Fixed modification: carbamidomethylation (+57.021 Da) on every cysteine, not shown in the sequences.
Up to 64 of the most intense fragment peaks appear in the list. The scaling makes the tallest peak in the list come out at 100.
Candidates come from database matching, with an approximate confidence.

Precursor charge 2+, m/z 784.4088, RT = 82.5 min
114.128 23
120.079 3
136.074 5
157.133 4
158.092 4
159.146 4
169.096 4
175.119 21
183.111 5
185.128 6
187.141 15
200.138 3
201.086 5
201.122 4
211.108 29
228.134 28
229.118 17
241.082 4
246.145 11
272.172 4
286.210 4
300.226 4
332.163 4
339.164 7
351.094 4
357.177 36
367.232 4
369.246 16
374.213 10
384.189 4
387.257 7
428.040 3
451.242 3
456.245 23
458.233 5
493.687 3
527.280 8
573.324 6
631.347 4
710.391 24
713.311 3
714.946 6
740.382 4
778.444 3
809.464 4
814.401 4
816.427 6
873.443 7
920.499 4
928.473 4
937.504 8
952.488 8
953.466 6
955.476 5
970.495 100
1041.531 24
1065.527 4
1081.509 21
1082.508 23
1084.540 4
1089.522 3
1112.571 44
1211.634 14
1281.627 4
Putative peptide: [Acetyl]-SVQVAAPGSTGLGPER
Confidence in the match: very strong, 99%
Chemical formula: C66H110N20O24 | Monoisotopic mass: 1566.8002 Da | Error: +1.8 ppm | Matched intensity: 58% | Bonds covered: 9 of 15 | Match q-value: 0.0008
Peak assignments: 158.092: y1-NH3; 169.096: internal-AP; 175.119: y1; 200.138: internal-VQ-CO; 201.122: a2; 211.108: b2-H2O; 228.134: internal-VQ; 229.118: b2; 339.164: b3-H2O; 357.177: b3; 384.189: y3-NH3; 456.245: b4; 458.233: y4; 527.280: b5; 816.427: y8; 873.443: y9; 952.488: y10-H2O; 953.466: y10-NH3; 970.495: y10; 1041.531: y11; 1112.571: y12; 1211.634: y13

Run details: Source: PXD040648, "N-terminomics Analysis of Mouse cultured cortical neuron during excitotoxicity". Source organism: Mus musculus. Experimental condition: strain: C57BL/6; material: primary cortical neurons (embryonic, 7 days in vitro); medium: neurobasal medium with B27; extract: N-terminal peptide enrichment (TAILS); fraction: fraction 1. The digesting enzyme was trypsin. Fragmentation by HCD; spectra measured on LTQ Orbitrap.